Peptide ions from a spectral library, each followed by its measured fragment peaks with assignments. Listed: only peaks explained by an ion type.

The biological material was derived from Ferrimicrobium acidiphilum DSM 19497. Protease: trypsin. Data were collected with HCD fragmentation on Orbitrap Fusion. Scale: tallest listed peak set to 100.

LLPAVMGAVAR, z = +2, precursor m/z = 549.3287
* 141.102 , 12 <internal-PA-CO>
* 169.097 , 31 <internal-PA>
* 175.119 , 4 <y1>
* 199.180 , 21 <a2>
* 227.175 , 7 <b2>
* 268.165 , 21 <internal-PAV>
* 399.204 , 5 <internal-PAVM>
* 416.258 , 4 <y4>
* 436.244 , 100 <y9(2+)>
* 473.283 , 31 <y5>
* 604.324 , 54 <y6>
* 703.392 , 57 <y7>
* 774.429 , 31 <y8>
* 871.483 , 74 <y9>
Confidence in the match: near certain

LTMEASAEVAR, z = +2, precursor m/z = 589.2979
* 187.144 , 32 <a2>
* 632.336 , 72 <y6>
* 703.377 , 100 <y7>
* 832.419 , 74 <y8>
* 945.448 , 24 <y9-H2O>
* 963.451 , 75 <y9>
* 1064.524 , 39 <y10>
Confidence in the match: near certain

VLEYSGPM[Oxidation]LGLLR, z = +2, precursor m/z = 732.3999
* 185.165 , 57 <a2>
* 213.160 , 69 <b2>
* 342.204 , 36 <b3>
* 458.309 , 24 <y4>
* 480.272 , 28 <y9(2+)>
* 808.504 , 37 <y8-CH4SO>
* 815.491 , 39 <y7>
* 872.503 , 84 <y8>
* 895.538 , 58 <y9-CH4SO>
* 959.535 , 100 <y9>
* 1058.603 , 27 <y10-CH4SO>
* 1122.604 , 66 <y10>
* 1187.649 , 38 <y11-CH4SO>
* 1251.638 , 67 <y11>
Confidence in the match: near certain